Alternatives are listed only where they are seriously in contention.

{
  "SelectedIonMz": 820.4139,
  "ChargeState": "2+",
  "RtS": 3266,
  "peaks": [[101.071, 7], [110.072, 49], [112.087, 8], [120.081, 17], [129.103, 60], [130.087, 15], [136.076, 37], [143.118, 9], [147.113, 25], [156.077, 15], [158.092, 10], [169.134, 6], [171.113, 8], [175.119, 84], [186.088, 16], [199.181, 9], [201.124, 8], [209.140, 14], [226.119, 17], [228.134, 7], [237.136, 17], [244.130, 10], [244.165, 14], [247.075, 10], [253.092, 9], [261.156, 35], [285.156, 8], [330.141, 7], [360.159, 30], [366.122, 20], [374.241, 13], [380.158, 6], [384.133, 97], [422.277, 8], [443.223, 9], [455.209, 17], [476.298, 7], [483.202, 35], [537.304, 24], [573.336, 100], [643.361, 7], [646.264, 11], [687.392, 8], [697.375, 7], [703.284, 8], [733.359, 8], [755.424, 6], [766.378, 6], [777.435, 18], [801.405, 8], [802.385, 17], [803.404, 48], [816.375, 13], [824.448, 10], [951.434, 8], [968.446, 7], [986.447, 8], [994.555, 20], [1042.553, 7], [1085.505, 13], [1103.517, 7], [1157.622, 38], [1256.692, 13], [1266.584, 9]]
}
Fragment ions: immonium H = 110.07 | y1-H2O = 129.10 | y1-NH3 = 130.09 | immonium Y = 136.08 | internal GL-CO = 143.12 | y1 = 147.11 | internal GL = 171.11 | internal LS = 201.12 | internal HV-CO = 209.14 | internal LN = 228.13 | internal HV = 237.14 | y2-NH3 = 244.13 | b2 = 247.08 | internal DH = 253.09 | y2 = 261.16 | b3-H2O = 366.12 | y3 = 374.24 | b3 = 384.13 | a4 = 455.21 | b4 = 483.20 | y4 = 537.30 | b5 = 646.26 | y12++ = 697.38 | b6 = 703.28 | b7 = 816.38 | y7 = 824.45 | b9-H2O = 986.45 | y9 = 994.56 | b10-H2O = 1085.51 | b10 = 1103.52 | y10 = 1157.62 | y11 = 1256.69 | b11 = 1266.58
Possible peptides:
- MDHVYGLSTVYLNK [almost certain, 99%]
Modifications: none
Monoisotopic mass: 1638.8076 Da
Precursor error: +3.5 ppm
Share of listed intensity explained: 56%
Organism: Homo sapiens
Measured neutral mass: 1638.813 Da

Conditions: Taxonomy: Homo sapiens. Conditions of this sample: material: liver tissue; method: LC-MS/MS, Q Exactive HF. The protein sample was treated with trypsin for digestion. Fragmentation used: HCD.